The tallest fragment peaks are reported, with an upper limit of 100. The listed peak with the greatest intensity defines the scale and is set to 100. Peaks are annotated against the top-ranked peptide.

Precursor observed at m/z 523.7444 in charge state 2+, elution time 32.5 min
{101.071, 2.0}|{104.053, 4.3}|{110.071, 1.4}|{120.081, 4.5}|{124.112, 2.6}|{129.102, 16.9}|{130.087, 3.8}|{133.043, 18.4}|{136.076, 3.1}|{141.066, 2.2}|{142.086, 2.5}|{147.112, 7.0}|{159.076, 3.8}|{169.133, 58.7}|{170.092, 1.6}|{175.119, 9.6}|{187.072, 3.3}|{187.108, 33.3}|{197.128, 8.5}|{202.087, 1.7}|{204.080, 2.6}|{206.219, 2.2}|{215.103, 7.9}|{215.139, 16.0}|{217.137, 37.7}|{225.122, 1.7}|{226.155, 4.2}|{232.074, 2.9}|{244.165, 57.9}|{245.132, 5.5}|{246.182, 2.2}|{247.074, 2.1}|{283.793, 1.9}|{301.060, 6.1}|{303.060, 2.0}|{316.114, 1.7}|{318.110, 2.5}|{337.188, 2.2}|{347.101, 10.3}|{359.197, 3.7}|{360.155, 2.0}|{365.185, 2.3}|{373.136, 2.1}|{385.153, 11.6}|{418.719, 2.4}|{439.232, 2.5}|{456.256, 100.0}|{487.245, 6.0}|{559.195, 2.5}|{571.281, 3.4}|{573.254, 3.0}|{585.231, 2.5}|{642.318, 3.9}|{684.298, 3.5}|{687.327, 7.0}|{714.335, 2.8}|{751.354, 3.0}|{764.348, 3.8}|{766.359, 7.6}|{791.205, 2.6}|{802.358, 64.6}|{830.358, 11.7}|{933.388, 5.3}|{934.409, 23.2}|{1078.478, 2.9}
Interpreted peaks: imm(Q) at 101.071, imm(M) at 104.053, y1-H2O at 129.102, y1-NH3 at 130.087, y1 at 147.112, a2 at 217.137, y2-H2O at 226.155, y2 at 244.165, b2 at 245.132, DAE internal at 316.114, MDA internal at 318.110, y3 at 359.197, b3 at 360.155, EQD internal at 373.136, y4 at 487.245, y6 at 687.327, y7 at 802.358, y8 at 933.388
Suggested sequence: LMDAEQDPK
Confidence: high
Also possible: none
PTMs: none
Molecular formula: C43H71N11O17S
Calculated mass: 1045.4750 Da
Precursor mass error: -0.7 ppm
Share of listed intensity explained: 36%
Backbone bonds with an ion: 7 of 8
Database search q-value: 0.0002
Precursor neutral mass: 1045.474 Da
Order not fixed by the main ion series: A4-E5

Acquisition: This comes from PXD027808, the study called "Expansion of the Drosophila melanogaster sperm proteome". Taxonomy: Drosophila melanogaster. Conditions of this sample: strain: w1118; material: sperm from seminal vesicles; time: 7 days old; medium: cornmeal medium. Peptides were generated by digestion with trypsin. Analysis was carried out on Q Exactive.